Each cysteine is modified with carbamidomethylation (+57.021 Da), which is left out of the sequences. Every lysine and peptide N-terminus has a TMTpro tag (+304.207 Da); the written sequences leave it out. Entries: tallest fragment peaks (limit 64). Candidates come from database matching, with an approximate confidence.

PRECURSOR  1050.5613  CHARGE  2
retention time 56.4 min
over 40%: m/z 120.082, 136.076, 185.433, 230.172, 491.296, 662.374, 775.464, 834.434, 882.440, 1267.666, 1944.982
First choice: WLDDLLASPPPNSGSAR
How sure: tentative, 60%
Not ruled out: none
Measured neutral mass: 2099.108 Da
Matched peaks: 491.296 is b1, 834.434 is b4, 882.440 is y9

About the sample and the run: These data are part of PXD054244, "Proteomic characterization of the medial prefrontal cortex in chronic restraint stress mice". The material is from Mus musculus. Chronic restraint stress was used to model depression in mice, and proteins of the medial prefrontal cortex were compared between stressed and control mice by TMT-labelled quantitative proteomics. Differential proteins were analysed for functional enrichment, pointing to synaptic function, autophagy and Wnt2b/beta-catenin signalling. Conditions of this sample: material: medial prefrontal cortex. Digestion enzyme: trypsin. The instrument was Orbitrap Fusion Lumos.